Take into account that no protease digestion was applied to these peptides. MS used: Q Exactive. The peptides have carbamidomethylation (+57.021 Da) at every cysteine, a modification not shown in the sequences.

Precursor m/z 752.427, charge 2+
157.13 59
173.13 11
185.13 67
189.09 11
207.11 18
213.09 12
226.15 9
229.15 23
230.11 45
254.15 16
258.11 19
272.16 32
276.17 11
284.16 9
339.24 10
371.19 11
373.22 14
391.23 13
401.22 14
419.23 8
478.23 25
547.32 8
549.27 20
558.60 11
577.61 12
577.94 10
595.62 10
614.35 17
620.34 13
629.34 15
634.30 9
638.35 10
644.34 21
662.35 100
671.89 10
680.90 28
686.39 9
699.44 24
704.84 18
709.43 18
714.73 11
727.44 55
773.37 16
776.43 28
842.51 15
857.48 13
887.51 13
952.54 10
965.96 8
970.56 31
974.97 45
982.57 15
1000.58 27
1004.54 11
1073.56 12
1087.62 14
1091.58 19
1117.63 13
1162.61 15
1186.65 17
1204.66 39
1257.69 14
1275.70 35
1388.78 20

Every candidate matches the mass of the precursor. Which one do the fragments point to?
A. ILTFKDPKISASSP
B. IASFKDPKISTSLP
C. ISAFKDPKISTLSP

B. b and y ions matched to peaks: 1 for A, 13 for B and 10 for C.

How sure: 0.99
Assignments: b6 662.35, b2 185.13, a2 157.13, y7-H2O 727.44, b12 1275.70, b3 272.16, b9 1000.58, int(SFKD) 478.23, y2 229.15, b6-H2O 644.34, b13 1388.78, int(PKISTS) 614.35, b3-H2O 254.15, b9-H2O 982.57, b12-H2O^2+ 629.34, b12-H2O 1257.69, y7^2+ 373.22, b4-H2O 401.22, b10 1087.62, b8 887.51, a4 391.23, int(DP) 213.09, int(ST) 189.09, int(FK) 276.17, b12^2+ 638.35, int(PKI) 339.24, int(PK) 226.15, b5 547.32, b4 419.23